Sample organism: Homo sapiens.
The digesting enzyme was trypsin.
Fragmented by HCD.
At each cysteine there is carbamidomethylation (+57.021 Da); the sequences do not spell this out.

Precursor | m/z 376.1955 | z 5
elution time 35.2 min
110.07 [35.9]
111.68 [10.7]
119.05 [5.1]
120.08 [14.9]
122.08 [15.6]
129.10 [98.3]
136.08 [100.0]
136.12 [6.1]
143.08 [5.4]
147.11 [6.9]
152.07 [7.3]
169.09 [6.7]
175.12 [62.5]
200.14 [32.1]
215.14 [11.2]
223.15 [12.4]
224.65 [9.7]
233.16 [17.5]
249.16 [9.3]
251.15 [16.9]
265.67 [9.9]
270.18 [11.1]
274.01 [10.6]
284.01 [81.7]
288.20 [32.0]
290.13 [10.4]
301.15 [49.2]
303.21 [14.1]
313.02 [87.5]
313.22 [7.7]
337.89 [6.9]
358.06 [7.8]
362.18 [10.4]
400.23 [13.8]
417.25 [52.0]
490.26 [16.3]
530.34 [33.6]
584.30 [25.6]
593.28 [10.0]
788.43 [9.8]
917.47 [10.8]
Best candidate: AKLYSM(ox)HLEEEINKR, 0.99
PTMs: oxidation on M6 | Intensity explained: 44% | Backbone bonds with an ion: 9 of 14 | Source protein: Peptide chain release factor 1-like, mitochondrial (MTRF1L, Q9UGC7) | Position in protein: 293-307 | Neutral mass: 1875.941 Da
Assigned peaks:
110.07 [35.9] [imm. H]
111.68 [10.7] [?]
119.05 [5.1] [?]
120.08 [14.9] [?]
122.08 [15.6] [?]
129.10 [98.3] [?]
136.08 [100.0] [imm. Y]
136.12 [6.1] [?]
143.08 [5.4] [?]
147.11 [6.9] [?]
152.07 [7.3] [?]
169.09 [6.7] [?]
175.12 [62.5] [y1]
200.14 [32.1] [b2]
215.14 [11.2] [?]
223.15 [12.4] [int. HL-CO]
224.65 [9.7] [?]
233.16 [17.5] [?]
249.16 [9.3] [?]
251.15 [16.9] [int. HL]
265.67 [9.9] [y4 2+]
270.18 [11.1] [?]
274.01 [10.6] [?]
284.01 [81.7] [?]
288.20 [32.0] [?]
290.13 [10.4] [?]
301.15 [49.2] [?]
303.21 [14.1] [y2]
313.02 [87.5] [?]
313.22 [7.7] [b3]
337.89 [6.9] [?]
358.06 [7.8] [?]
362.18 [10.4] [?]
400.23 [13.8] [y3-NH3]
417.25 [52.0] [y3]
490.26 [16.3] [?]
530.34 [33.6] [y4]
584.30 [25.6] [y9 2+]
593.28 [10.0] [?]
788.43 [9.8] [y6]
917.47 [10.8] [y7]